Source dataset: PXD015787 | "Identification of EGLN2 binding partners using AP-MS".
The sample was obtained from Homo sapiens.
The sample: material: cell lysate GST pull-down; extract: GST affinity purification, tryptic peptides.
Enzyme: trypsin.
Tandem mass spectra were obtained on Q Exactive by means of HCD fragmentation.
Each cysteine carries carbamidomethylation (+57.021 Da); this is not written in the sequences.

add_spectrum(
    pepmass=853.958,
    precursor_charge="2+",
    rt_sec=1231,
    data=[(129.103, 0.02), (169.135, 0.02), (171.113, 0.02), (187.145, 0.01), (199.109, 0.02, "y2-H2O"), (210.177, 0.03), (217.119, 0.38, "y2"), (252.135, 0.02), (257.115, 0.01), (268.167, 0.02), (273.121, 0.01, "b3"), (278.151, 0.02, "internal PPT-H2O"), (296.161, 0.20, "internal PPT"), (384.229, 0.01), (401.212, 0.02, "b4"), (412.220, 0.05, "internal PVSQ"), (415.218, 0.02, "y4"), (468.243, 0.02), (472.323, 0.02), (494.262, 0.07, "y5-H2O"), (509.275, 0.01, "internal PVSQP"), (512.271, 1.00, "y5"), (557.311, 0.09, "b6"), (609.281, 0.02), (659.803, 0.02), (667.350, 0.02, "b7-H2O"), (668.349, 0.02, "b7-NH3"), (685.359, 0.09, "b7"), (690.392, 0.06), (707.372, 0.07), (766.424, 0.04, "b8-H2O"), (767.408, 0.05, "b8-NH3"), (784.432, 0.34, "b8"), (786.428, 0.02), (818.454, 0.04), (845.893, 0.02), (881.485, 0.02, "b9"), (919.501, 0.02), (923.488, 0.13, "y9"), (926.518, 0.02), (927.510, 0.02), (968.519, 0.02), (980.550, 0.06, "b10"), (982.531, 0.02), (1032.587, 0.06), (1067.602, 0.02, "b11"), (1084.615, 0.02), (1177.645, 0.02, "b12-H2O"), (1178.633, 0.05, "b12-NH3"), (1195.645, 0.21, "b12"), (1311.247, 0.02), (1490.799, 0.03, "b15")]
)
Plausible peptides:
1) SGQKGVQVPVSQPPTPT (99%)
Modified residues: none | Formula: C74H123N21O25 | Explained intensity: 83% | Taxon: Homo sapiens